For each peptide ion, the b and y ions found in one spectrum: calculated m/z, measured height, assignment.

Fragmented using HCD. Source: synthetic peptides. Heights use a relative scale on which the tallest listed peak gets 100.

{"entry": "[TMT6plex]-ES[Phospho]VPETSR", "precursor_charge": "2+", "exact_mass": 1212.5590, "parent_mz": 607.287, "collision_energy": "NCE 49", "peaks": [[175.119,100,"y1"],[262.151,19,"y2"],[359.213,65,"b1"],[363.199,50,"y3"],[492.241,8,"y4"],[589.294,51,"y5"],[688.362,17,"y6"]]}

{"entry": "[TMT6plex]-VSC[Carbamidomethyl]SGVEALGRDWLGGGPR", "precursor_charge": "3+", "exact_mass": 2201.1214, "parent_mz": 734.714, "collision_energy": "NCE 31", "peaks": [[175.119,17,"y1"],[329.239,33,"b1"],[443.236,17,"y5"],[627.839,83,"y12^2"],[673.358,17,"b11^2"],[720.355,33,"b5"],[730.872,83,"b12^2"],[742.399,50,"y7"],[819.423,17,"b6"],[857.426,17,"y8"],[880.454,17,"b14^2"],[937.475,100,"b16^2"],[948.466,50,"b7"],[965.986,33,"b17^2"],[1014.512,17,"b18^2"],[1019.503,17,"b8"]]}

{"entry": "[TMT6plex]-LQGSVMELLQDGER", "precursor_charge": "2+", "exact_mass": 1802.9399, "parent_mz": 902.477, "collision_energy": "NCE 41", "peaks": [[175.119,50,"y1"],[304.162,2,"y2"],[343.254,46,"b1"],[361.183,100,"y3"],[471.313,19,"b2"],[476.210,6,"y4"],[528.334,10,"b3"],[604.269,5,"y5"],[615.366,26,"b4"],[714.435,30,"b5"],[717.353,5,"y6"],[830.437,11,"y7"],[845.475,21,"b6"],[959.479,2,"y8"],[974.518,32,"b7"],[1087.602,9,"b8"],[1090.520,4,"y9"],[1189.588,3,"y10"],[1200.686,2,"b9"],[1276.620,2,"y11"],[1333.642,5,"y12"],[1461.700,4,"y13"]]}

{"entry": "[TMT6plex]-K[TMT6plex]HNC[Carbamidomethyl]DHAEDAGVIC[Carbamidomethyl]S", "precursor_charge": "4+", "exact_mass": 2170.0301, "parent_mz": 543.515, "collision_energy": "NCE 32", "peaks": [[106.050,6,"y1"],[266.081,17,"y2"],[417.554,4,"b6^3"],[441.233,3,"b7^3"],[484.247,7,"b8^3"],[522.589,22,"b9^3"],[546.268,18,"b10^3"],[557.297,4,"b5^2"],[565.275,100,"b11^3"],[598.298,5,"b12^3"],[625.827,4,"b6^2"],[661.345,3,"b7^2"],[725.867,2,"b8^2"],[783.380,5,"b9^2"],[818.899,3,"b10^2"],[847.409,31,"b11^2"],[896.944,12,"b12^2"],[1113.588,1,"b5"]]}

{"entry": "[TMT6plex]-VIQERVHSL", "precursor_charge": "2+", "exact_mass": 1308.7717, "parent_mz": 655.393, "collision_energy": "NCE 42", "peaks": [[110.071,100,"Imm-H"],[132.102,3,"y1"],[329.239,53,"b1"],[356.193,24,"y3"],[428.266,25,"b5^2"],[442.323,25,"b2"],[546.330,13,"b7^2"],[570.381,19,"b3"],[611.362,14,"y5"],[699.424,18,"b4"],[868.464,16,"y7"],[981.548,28,"y8"]]}

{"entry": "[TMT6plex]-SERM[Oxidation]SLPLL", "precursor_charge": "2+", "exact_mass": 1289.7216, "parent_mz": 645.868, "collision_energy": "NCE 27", "peaks": [[132.102,1,"y1"],[245.186,5,"y2"],[317.202,4,"b1"],[342.239,77,"y3"],[375.194,8,"b4^2"],[418.710,10,"b5^2"],[446.245,11,"b2"],[455.323,4,"y4"],[475.252,35,"b6^2"],[523.779,20,"b7^2"],[580.321,100,"b8^2"],[836.413,2,"b5"],[845.491,3,"y7"],[949.497,19,"b6"]]}

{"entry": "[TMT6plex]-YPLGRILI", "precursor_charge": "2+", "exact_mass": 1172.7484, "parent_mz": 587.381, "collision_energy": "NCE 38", "peaks": [[132.102,4,"y1"],[245.186,14,"y2"],[391.268,3,"y7^2"],[393.234,83,"b1"],[408.750,60,"b5^2"],[465.292,9,"b6^2"],[490.286,4,"b2"],[514.371,2,"y4"],[521.834,17,"b7^2"],[571.393,7,"y5"],[603.370,25,"b3"],[660.392,9,"b4"],[684.477,5,"y6"],[781.529,100,"y7"]]}

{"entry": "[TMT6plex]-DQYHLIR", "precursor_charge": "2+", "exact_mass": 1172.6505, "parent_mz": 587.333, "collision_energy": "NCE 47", "peaks": [[175.119,95,"y1"],[288.203,15,"y2"],[345.197,46,"b1"],[387.193,24,"b4^2"],[401.287,11,"y3"],[473.256,94,"b2"],[538.346,9,"y4"],[636.319,100,"b3"],[701.409,4,"y5"],[773.378,26,"b4"],[829.468,20,"y6"],[886.462,3,"b5"]]}

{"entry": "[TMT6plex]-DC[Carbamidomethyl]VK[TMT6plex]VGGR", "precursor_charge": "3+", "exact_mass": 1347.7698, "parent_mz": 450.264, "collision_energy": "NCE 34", "peaks": [[175.119,100,"y1"],[232.140,4,"y2"],[289.162,9,"y3"],[345.197,23,"b1"],[373.248,6,"y5^2"],[388.230,11,"y4"],[422.782,7,"y6^2"],[481.281,48,"b4^2"],[502.797,49,"y7^2"],[505.228,18,"b2"],[530.815,12,"b5^2"],[559.326,18,"b6^2"],[587.836,32,"b7^2"],[604.296,9,"b3"],[745.488,2,"y5"]]}

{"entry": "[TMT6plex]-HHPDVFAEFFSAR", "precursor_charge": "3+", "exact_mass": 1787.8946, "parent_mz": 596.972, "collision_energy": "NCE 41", "peaks": [[175.119,22,"y1"],[246.156,2,"y2"],[252.648,15,"b2^2"],[301.174,2,"b3^2"],[333.188,7,"y3"],[358.688,100,"b4^2"],[367.229,83,"b1"],[408.222,13,"b5^2"],[480.257,14,"y4"],[481.756,6,"b6^2"],[504.288,59,"b2"],[517.274,2,"b7^2"],[581.796,2,"b8^2"],[627.325,26,"y5"],[716.368,7,"b4"],[756.367,18,"y6"],[815.436,2,"b5"],[827.405,33,"y7"],[974.473,29,"y8"],[1073.542,11,"y9"],[1188.568,8,"y10"],[1285.621,2,"y11"]]}

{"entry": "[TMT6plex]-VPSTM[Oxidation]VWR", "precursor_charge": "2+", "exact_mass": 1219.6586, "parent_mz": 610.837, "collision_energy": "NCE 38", "peaks": [[175.119,37,"y1"],[329.239,100,"b1"],[361.198,5,"y2"],[426.291,1,"b2"],[446.721,2,"y7^2"],[460.267,4,"y3"],[513.323,3,"b3"],[614.371,7,"b4"],[761.406,6,"b5"],[860.475,4,"b6"],[892.435,11,"y7"]]}

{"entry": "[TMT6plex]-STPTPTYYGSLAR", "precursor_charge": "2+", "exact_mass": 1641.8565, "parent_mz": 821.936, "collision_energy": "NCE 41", "peaks": [[175.119,98,"y1"],[246.156,16,"y2"],[317.202,100,"b1"],[359.240,10,"y3"],[418.250,68,"b2"],[446.272,6,"y4"],[503.294,15,"y5"],[616.350,56,"b4"],[666.357,14,"y6"],[814.451,30,"b6"],[829.420,13,"y7"],[930.468,10,"y8"],[977.514,14,"b7"],[1027.521,42,"y9"],[1128.568,6,"y10"],[1140.578,4,"b8"],[1225.621,52,"y11"],[1284.631,4,"b10"],[1326.669,7,"y12"],[1397.715,4,"b11"]]}

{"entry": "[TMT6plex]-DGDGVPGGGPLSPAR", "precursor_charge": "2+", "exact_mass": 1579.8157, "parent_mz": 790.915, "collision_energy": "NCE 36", "peaks": [[175.119,16,"y1"],[343.209,12,"y3"],[345.197,23,"b1"],[402.219,4,"b2"],[430.241,6,"y4"],[517.246,71,"b3"],[574.267,42,"b4"],[640.378,5,"y6"],[673.335,76,"b5"],[697.399,4,"y7"],[754.421,4,"y8"],[770.388,3,"b6"],[811.442,5,"y9"],[827.410,3,"b7"],[884.431,5,"b8"],[908.495,100,"y10"],[941.453,19,"b9"],[1007.563,5,"y11"],[1064.585,76,"y12"],[1151.589,6,"b11"],[1179.612,4,"y13"],[1236.633,28,"y14"],[1238.621,8,"b12"],[1406.711,6,"b14"]]}

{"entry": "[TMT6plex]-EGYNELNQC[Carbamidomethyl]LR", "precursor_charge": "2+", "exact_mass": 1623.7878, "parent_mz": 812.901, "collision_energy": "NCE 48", "peaks": [[175.119,100,"y1"],[288.203,21,"y2"],[359.213,75,"b1"],[416.234,72,"b2"],[448.234,9,"y3"],[576.292,9,"y4"],[579.298,65,"b3"],[690.335,8,"y5"],[693.341,95,"b4"],[803.419,15,"y6"],[822.383,71,"b5"],[935.467,12,"b6"],[1049.510,7,"b7"]]}